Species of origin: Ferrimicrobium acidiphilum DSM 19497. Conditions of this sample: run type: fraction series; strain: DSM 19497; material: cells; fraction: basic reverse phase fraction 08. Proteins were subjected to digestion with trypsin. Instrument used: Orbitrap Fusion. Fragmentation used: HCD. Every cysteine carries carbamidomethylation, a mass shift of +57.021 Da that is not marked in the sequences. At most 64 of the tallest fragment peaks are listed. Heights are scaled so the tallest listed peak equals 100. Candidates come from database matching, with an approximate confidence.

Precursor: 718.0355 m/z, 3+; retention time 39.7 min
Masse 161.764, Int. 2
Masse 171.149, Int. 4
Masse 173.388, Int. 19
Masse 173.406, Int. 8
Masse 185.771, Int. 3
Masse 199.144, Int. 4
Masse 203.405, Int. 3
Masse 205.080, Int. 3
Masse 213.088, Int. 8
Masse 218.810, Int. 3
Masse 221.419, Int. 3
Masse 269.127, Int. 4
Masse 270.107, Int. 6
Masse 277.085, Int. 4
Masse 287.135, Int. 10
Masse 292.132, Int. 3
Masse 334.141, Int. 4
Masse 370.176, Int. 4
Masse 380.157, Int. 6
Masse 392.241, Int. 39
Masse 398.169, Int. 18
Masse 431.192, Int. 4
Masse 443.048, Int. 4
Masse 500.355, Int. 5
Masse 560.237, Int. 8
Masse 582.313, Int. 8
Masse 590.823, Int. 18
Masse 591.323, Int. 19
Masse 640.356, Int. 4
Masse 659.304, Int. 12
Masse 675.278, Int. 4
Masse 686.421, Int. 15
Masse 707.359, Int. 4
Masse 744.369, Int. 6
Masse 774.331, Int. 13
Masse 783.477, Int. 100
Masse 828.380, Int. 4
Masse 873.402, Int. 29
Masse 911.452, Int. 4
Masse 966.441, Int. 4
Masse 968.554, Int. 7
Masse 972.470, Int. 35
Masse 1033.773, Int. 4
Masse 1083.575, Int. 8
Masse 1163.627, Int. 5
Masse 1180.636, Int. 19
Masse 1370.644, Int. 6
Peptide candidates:
1) VVDPFGEEVPDGQPGELLVR (90%)
Modified residues: none; Formula: C96H150N24O32; Protein's organism: Ferrimicrobium acidiphilum; Observed mass: 2151.085 Da; Order not fixed by the main ion series: D3-E8, G12-Q13, G15-E16, L17-R20
Peak labels: y7 = 783.477, y7(2+) = 392.241, b9 = 972.470, b8 = 873.402, y11 = 1180.636, y11(2+) isotope = 591.323, y11(2+) = 590.823, int PDGQ = 398.169, y6 = 686.421, int PFGEEV = 659.304, y10 = 1083.575, int DP = 213.088, int PFGEE = 560.237, y11-17(2+) = 582.313, y9 = 968.554, int PDG = 270.107, y4 = 500.355, y12(2+) = 640.356, a2 = 171.149, y17-17(2+) = 911.452, int PFGE = 431.192, b2 = 199.144, int FGE = 334.141